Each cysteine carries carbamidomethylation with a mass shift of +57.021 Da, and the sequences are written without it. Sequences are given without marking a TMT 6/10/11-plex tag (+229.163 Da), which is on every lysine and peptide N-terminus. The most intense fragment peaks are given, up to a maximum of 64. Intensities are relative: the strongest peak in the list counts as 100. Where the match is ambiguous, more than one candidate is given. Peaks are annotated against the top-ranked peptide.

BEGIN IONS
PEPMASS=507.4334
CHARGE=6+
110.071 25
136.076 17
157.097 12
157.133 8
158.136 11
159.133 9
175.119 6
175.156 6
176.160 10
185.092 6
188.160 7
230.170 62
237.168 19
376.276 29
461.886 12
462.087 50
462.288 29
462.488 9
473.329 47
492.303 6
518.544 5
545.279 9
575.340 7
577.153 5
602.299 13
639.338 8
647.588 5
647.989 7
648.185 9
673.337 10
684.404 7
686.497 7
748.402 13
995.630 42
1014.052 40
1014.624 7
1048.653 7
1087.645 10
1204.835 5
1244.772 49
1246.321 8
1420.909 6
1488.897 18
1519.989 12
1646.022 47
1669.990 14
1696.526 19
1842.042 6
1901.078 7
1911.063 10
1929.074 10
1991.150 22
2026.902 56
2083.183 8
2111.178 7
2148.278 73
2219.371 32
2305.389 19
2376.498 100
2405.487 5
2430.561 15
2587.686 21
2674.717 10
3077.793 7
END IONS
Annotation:
110.07: immonium H
136.08: immonium Y
230.17: tag ion
237.17: y2++
376.28: y1
473.33: y2
686.50: b2
995.63: b5-H3PO4
1842.04: b13-H3PO4
1929.07: b14-H3PO4
Ranked matches:
1. VKPET(+79.97)PPRQSHSGSIS(+79.97)PYPK [30%]
2. VKPET(+79.97)PPRQSHSGSISPY(+79.97)PK [15%]
3. VKPETPPRQSHS(+79.97)GSIS(+79.97)PYPK [10%]
4. VKPETPPRQS(+79.97)HSGSIS(+79.97)PYPK [5%]
Observed mass: 3038.557 Da

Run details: Sample from Homo sapiens. Sample conditions: strain: SPC2 induced pluripotent stem cell line; material: iPSC-derived alveolar epithelial type 2 cells; time: day 113 of differentiation; medium: CK+DCI medium, 3D Matrigel alveolospheres. Digested with trypsin. The experiment used Q Exactive HF-X as its mass spectrometer. These are deconvoluted peaks, so an ion of higher charge, the precursor included, can appear at its 1+ m/z.